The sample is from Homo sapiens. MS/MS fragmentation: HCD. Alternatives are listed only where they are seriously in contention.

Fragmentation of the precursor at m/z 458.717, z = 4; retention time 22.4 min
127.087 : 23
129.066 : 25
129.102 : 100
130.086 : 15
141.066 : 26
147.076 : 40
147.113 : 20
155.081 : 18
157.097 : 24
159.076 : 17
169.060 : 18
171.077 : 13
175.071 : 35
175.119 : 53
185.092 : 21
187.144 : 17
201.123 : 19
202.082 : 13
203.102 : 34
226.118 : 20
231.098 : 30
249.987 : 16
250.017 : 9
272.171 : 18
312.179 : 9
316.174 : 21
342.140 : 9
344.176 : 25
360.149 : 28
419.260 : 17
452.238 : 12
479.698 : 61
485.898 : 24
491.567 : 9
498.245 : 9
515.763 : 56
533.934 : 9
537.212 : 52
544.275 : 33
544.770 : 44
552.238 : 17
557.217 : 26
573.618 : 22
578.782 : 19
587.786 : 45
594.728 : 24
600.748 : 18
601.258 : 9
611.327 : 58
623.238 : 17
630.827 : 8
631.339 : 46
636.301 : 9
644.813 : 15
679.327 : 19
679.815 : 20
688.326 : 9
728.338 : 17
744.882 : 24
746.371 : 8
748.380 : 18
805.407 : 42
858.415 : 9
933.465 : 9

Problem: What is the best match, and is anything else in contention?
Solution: SSGGAPSNSGPQGHGEIHR, almost certain, 99%

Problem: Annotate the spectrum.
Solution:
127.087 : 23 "?"
129.066 : 25 "?"
129.102 : 100 "?"
130.086 : 15 "?"
141.066 : 26 "?"
147.076 : 40 "a2+"
147.113 : 20 "?"
155.081 : 18 "?"
157.097 : 24 "?"
159.076 : 17 "?"
169.060 : 18 "?"
171.077 : 13 "?"
175.071 : 35 "b2+"
175.119 : 53 "y1+"
185.092 : 21 "?"
187.144 : 17 "?"
201.123 : 19 "?"
202.082 : 13 "SGG internal"
203.102 : 34 "?"
226.118 : 20 "GAP internal"
231.098 : 30 "?"
249.987 : 16 "?"
250.017 : 9 "?"
272.171 : 18 "?"
312.179 : 9 "y2+"
316.174 : 21 "?"
342.140 : 9 "b5-H2O+"
344.176 : 25 "y9+++"
360.149 : 28 "b5+"
419.260 : 17 "?"
452.238 : 12 "?"
479.698 : 61 "?"
485.898 : 24 "?"
491.567 : 9 "y14+++"
498.245 : 9 "?"
515.763 : 56 "y9++"
533.934 : 9 "?"
537.212 : 52 "?"
544.275 : 33 "y10++"
544.770 : 44 "?"
552.238 : 17 "?"
557.217 : 26 "?"
573.618 : 22 "?"
578.782 : 19 "y11-H2O++"
587.786 : 45 "y11++"
594.728 : 24 "?"
600.748 : 18 "?"
601.258 : 9 "?"
611.327 : 58 "y5+"
623.238 : 17 "?"
630.827 : 8 "?"
631.339 : 46 "?"
636.301 : 9 "y12-NH3++"
644.813 : 15 "y12++"
679.327 : 19 "y13-H2O++"
679.815 : 20 "y13-NH3++"
688.326 : 9 "y13++"
728.338 : 17 "y14-NH3++"
744.882 : 24 "?"
746.371 : 8 "?"
748.380 : 18 "y6+"
805.407 : 42 "y7+"
858.415 : 9 "?"
933.465 : 9 "y8+"

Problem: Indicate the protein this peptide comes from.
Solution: Protein FAM162B (FAM162B, Q5T6X4), residues 44 to 62.

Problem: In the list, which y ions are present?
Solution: y1, y2, y5, y6, y7, y8, y9, y10, y11, y12, y13 and y14.

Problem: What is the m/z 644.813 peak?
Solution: m/z 644.813 is assigned as y12++, that is, the last 12 residues (NSGPQGHGEIHR), charge 2+.